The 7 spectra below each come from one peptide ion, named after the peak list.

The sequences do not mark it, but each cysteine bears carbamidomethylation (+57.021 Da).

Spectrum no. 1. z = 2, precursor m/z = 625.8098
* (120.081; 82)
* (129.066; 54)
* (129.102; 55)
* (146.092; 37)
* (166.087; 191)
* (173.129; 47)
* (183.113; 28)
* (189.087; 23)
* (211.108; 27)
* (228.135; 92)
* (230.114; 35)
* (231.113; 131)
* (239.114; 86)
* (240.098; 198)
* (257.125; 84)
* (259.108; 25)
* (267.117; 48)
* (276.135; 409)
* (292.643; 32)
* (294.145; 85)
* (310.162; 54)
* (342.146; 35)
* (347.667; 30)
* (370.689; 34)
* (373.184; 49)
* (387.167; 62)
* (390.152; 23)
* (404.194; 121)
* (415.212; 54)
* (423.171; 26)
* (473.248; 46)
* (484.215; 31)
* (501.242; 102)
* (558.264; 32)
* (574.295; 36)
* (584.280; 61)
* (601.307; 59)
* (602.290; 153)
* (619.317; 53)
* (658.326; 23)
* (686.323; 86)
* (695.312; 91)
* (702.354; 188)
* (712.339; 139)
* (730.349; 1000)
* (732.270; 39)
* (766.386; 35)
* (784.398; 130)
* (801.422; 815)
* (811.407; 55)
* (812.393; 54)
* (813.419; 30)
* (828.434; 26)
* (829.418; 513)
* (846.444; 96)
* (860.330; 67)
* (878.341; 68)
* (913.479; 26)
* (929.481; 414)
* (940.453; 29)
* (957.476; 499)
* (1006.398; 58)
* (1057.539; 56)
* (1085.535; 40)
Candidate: SERGATQVQQF
Probability: 99%
Alternatives: none in contention
Backbone bonds with an ion: 7 of 10 | From protein: 2-hydroxyacyl-CoA lyase (hacl-1, Q17474)
Fragment ions:
- 166.09: y1
- 294.15: y2
- 373.18: b3
- 501.24: b5
- 602.29: b6
- 730.35: b7
- 829.42: b8
- 415.21: b8^2+
- 957.48: b9
- 1085.54: b10
- 276.14: y2-18
- 404.19: y3-18
- 484.22: b5-17
- 584.28: b6-18
- 292.64: b6-18^2+
- 712.34: b7-18
- 811.41: b8-18
- 812.39: b8-17
- 940.45: b9-17
- 189.09: a2
- 473.25: a5
- 574.30: a6
- 702.35: a7
- 801.42: a8
- 929.48: a9
- 1057.54: a10
- 129.07: int. GA
- 228.14: int. QV
- 230.11: int. TQ
- 257.13: int. QQ
- 120.08: F immonium

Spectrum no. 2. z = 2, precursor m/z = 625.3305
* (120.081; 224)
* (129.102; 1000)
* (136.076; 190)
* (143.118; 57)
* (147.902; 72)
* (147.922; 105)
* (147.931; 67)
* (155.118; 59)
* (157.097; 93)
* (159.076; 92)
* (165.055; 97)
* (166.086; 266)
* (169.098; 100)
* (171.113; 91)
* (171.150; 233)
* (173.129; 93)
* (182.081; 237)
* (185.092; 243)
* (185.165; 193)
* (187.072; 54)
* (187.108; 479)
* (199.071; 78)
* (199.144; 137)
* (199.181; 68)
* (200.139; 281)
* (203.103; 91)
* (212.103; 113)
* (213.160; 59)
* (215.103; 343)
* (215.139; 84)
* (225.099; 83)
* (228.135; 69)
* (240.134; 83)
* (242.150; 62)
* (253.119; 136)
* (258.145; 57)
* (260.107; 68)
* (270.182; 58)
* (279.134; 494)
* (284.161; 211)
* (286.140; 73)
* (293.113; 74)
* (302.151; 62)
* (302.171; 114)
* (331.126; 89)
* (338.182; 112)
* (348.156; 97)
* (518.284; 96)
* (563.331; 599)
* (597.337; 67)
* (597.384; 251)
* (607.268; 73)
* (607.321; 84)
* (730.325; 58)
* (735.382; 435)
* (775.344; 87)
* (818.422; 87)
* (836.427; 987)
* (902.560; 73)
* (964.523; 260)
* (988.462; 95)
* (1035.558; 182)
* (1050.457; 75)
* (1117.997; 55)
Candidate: DVAKTGDARIGF
Probability: 99%
Alternatives: none in contention
Backbone bonds with an ion: 6 of 11 | From protein: Developmentally-regulated GTP-binding protein 1 (CELE_T28D6.6, G5EGL2)
Fragment ions:
- 166.09: y1
- 563.33: y5
- 735.38: y7
- 836.43: y8
- 964.52: y9
- 1035.56: y10
- 518.28: y10^2+
- 215.10: b2
- 286.14: b3
- 818.42: y8-18
- 187.11: a2
- 258.15: a3
- 120.08: F immonium

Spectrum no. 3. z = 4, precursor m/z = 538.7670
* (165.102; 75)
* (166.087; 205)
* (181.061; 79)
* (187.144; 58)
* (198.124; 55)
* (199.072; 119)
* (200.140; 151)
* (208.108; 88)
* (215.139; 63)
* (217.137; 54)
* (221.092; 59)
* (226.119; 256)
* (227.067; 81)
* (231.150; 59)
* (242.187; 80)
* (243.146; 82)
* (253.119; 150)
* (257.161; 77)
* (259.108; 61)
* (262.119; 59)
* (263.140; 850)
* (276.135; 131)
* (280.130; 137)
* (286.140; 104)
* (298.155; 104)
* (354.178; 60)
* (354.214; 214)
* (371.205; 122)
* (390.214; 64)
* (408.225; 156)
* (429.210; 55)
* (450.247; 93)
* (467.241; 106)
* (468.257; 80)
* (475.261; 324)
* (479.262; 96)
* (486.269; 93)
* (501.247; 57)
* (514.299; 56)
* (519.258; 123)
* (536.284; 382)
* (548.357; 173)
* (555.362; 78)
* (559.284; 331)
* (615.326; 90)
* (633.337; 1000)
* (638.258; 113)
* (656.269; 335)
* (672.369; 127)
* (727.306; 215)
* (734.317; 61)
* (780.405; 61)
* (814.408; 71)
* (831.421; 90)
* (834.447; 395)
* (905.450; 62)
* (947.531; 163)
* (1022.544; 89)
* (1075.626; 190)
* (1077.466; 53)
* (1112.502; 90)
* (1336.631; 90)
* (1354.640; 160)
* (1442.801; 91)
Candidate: EDWKDANGTIKNFPGAKNF
Probability: 90%
Alternatives: none in contention
Backbone bonds with an ion: 8 of 18 | From protein: Glutamate dehydrogenase (gdh-1, Q23621)
Fragment ions:
- 166.09: y1
- 280.13: y2
- 408.23: y3
- 479.26: y4
- 536.28: y5
- 633.34: y6
- 780.41: y7
- 1022.54: y9
- 262.12: y2-18
- 390.21: y3-18
- 519.26: y5-17
- 227.07: b2-18
- 656.27: b5-18
- 727.31: b6-18
- 1112.50: b10-18
- 1354.64: b12-18
- 226.12: int. PGA
- 257.16: int. GAK
- 354.21: int. PGAK
- 371.21: int. GAKN
- 429.21: int. KDAN
- 468.26: int. PGAKN
- 501.25: int. WKDA

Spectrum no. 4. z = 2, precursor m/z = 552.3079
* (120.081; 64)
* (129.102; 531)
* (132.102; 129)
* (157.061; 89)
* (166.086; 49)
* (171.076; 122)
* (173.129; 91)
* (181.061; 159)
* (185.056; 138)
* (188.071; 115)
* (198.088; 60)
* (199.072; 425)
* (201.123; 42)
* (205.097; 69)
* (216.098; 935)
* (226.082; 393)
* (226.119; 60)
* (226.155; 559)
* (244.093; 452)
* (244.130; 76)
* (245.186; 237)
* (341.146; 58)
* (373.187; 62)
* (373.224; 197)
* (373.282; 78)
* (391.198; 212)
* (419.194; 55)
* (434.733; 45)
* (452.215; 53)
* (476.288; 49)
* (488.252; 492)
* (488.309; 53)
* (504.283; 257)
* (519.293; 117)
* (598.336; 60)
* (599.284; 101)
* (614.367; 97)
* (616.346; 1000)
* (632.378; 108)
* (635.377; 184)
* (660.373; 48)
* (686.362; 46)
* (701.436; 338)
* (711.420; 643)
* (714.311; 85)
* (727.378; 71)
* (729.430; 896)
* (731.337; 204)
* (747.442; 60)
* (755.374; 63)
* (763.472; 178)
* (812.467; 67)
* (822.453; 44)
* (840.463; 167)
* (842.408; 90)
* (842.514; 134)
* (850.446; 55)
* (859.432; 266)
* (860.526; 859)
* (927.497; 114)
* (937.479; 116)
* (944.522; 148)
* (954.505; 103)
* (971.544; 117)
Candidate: NEPKFDKIL
Probability: 99%
Alternatives: none in contention
Backbone bonds with an ion: 7 of 8 | From protein: Propionyl-CoA carboxylase alpha chain, mitochondrial (pcca-1, Q19842)
Fragment ions:
- 132.10: y1
- 245.19: y2
- 373.28: y3
- 488.31: y4
- 635.38: y5
- 763.47: y6
- 860.53: y7
- 244.09: b2
- 341.15: b3
- 731.34: b6
- 859.43: b7
- 842.51: y7-18
- 226.08: b2-18
- 452.22: b4-17
- 226.12: b4-18^2+
- 599.28: b5-17
- 714.31: b6-17
- 842.41: b7-17
- 954.51: b8-18
- 216.10: a2
- 373.22: int. PKF
- 391.20: int. KFD
- 488.25: int. PKFD
- 504.28: int. FDKI
- 519.29: int. KFDK
- 616.35: int. PKFDK
- 729.43: int. PKFDKI
- 120.08: F immonium

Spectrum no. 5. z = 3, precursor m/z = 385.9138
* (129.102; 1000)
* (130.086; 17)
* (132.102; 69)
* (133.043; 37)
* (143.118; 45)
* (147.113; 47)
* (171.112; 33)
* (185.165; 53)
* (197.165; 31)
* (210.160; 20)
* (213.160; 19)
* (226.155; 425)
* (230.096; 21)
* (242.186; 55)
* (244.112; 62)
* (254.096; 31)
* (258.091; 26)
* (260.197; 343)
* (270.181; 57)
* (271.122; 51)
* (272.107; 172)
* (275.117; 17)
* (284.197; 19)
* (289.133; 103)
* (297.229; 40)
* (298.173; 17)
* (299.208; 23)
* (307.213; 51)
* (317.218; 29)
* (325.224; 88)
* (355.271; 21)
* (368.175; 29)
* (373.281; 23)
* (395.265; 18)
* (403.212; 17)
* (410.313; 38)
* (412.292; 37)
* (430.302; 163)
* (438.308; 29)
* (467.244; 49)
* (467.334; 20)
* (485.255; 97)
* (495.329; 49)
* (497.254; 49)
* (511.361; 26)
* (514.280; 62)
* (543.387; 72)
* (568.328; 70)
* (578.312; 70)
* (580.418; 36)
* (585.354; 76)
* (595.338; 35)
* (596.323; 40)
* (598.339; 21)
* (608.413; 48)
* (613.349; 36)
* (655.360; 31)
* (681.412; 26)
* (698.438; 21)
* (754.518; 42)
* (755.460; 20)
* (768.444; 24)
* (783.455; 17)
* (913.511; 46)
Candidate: KCPKVIGIKL
Probability: 99%
Alternatives: none in contention
Backbone bonds with an ion: 7 of 9 | From protein: Probable aconitate hydratase, mitochondrial (aco-2, P34455)
Fragment ions:
- 132.10: y1
- 260.20: y2
- 373.28: y3
- 430.30: y4
- 543.39: y5
- 289.13: b2
- 514.28: b4
- 613.35: b5
- 783.46: b7
- 242.19: y2-18
- 355.27: y3-18
- 412.29: y4-18
- 271.12: b2-18
- 272.11: b2-17
- 368.18: b3-18
- 497.25: b4-17
- 595.34: b5-18
- 596.32: b5-17
- 298.17: b5-18^2+
- 585.35: a5
- 755.46: a7
- 270.18: int. VIG
- 284.20: int. IGI
- 299.21: int. GIK
- 325.22: int. PKV
- 438.31: int. PKVI
- 485.26: int. CPKV
- 495.33: int. PKVIG
- 608.41: int. PKVIGI
- 133.04: C(cam) immonium

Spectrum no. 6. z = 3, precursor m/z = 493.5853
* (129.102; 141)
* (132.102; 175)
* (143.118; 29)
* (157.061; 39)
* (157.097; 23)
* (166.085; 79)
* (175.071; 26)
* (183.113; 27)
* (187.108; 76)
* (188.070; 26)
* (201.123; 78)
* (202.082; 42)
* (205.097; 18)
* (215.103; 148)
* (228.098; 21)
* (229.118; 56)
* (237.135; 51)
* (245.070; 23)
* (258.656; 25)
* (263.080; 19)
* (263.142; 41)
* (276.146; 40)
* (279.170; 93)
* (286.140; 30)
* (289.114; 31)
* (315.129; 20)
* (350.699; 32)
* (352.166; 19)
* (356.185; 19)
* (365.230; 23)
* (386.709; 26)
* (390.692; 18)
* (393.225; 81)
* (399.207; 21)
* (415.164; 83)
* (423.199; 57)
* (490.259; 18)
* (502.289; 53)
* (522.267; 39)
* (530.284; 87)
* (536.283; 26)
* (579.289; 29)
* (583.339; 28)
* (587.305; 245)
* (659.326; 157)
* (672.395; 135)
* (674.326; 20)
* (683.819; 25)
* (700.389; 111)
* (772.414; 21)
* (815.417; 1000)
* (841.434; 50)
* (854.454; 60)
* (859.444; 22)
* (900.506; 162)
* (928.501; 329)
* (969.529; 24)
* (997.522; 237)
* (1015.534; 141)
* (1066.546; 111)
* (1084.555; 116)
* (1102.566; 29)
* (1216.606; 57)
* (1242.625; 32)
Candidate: GVHVHGIDLSSNML
Probability: 99%
Alternatives: none in contention
Backbone bonds with an ion: 11 of 13 | From protein: Phosphoethanolamine N-methyltransferase 2 (pmt-2, Q22993)
Fragment ions:
- 132.10: y1
- 263.14: y2
- 157.10: b2
- 393.23: b4
- 530.28: b5
- 587.31: b6
- 700.39: b7
- 350.70: b7^2+
- 815.42: b8
- 928.50: b9
- 1015.53: b10
- 1102.57: b11
- 1216.61: b12
- 674.33: b13^2+
- 276.15: b3-18
- 399.21: b8-18^2+
- 997.52: b10-18
- 1084.56: b11-18
- 129.10: a2
- 365.23: a4
- 502.29: a5
- 672.40: a7
- 900.51: a9
- 157.06: int. SS-18
- 175.07: int. SS
- 183.11: int. LS-18
- 201.12: int. LS
- 202.08: int. SN
- 229.12: int. ID
- 237.14: int. VH
- 286.14: int. GID
- 289.11: int. SSN
- 423.20: int. HGID

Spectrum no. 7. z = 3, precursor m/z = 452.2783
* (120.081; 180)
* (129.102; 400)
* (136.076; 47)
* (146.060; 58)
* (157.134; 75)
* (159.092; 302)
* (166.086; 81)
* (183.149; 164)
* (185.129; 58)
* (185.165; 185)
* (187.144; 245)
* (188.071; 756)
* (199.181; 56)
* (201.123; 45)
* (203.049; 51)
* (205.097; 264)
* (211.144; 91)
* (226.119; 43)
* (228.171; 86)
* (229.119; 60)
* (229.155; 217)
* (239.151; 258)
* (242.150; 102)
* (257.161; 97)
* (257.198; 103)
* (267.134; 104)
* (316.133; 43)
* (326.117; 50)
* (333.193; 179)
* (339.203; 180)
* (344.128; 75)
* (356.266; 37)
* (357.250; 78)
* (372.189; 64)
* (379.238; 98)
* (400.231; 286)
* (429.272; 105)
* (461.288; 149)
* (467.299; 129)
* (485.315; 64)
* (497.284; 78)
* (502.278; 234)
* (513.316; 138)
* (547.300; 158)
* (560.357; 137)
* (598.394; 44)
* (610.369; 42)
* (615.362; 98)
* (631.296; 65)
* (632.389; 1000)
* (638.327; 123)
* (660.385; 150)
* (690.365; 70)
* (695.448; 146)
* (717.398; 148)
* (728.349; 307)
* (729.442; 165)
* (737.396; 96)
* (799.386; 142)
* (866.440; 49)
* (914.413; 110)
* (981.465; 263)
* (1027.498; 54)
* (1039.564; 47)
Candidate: RKDLFPIQKPL
Probability: 90%
Alternatives: none in contention
Backbone bonds with an ion: 7 of 10 | From protein: Putative methyltransferase spot-1 (spot-1, Q10950)
Fragment ions:
- 229.16: y2
- 357.25: y3
- 485.32: y4
- 598.39: y5
- 695.45: y6
- 400.23: b3
- 513.32: b4
- 257.16: b4^2+
- 660.39: b5
- 211.14: y2-18
- 467.30: y4-18
- 632.39: a5
- 120.08: F immonium

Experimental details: Sample from Caenorhabditis elegans. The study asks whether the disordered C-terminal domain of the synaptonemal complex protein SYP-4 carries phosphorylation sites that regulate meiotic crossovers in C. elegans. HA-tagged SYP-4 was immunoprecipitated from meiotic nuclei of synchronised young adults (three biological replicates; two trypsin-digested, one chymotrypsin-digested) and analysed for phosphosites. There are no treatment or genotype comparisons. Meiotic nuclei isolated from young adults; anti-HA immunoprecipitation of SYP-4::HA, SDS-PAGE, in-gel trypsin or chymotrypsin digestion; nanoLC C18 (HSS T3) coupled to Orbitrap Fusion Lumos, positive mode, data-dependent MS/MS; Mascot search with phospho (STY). The protease used was chymotrypsin.